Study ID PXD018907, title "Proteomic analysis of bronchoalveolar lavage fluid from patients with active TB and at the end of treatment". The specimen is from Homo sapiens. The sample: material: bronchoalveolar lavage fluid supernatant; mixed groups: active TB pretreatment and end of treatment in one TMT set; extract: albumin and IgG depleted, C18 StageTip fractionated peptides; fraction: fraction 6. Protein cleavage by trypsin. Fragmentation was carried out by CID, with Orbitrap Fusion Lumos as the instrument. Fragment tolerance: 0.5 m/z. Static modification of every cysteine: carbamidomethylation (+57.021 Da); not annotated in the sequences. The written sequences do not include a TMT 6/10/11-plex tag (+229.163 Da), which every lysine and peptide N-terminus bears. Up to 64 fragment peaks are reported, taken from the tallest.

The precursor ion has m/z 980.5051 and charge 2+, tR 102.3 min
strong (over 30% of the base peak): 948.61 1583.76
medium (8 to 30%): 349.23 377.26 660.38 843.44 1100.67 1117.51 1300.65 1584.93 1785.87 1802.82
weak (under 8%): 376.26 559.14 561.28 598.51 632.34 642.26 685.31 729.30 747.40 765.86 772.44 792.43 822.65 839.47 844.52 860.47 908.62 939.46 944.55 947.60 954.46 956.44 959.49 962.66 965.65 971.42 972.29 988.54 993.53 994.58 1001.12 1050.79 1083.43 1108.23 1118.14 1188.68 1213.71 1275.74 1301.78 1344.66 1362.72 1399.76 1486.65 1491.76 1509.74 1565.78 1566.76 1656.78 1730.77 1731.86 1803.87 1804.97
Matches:
1. FPSVSLQEASSFFQ(+0.98)R [0.99]
Mods: deamidation on Q14 | Calculated mass: 1958.9941 Da | Mass error: +0.8 ppm | Backbone bonds with an ion: 14 of 14 | Neutral mass: 1958.996 Da | Order not shown by the fragments: none
Ion assignments:
1583.76 → y14
1584.93 → y14 iso1
377.26 → b1
1300.65 → y11
843.44 → y7
1100.67 → b8-NH3 or y9
349.23 → a1
1785.87 → b14
1117.51 → b8
660.38 → b4
1213.71 → y10
792.43 → y14++
747.40 → b5
772.44 → y6
860.47 → b6
1565.78 → y14-H2O
561.28 → b3
1188.68 → b9
632.34 → a4
1399.76 → y12
1301.78 → y11 iso1
1486.65 → y13
685.31 → y5
1275.74 → b10
988.54 → b7
1083.43 → y9-NH3
1509.74 → b12
954.46 → y8-H2O
729.30 → b5-H2O
1344.66 → b11-H2O
1656.78 → b13
1491.76 → b12-H2O
1362.72 → b11
844.52 → y7 iso1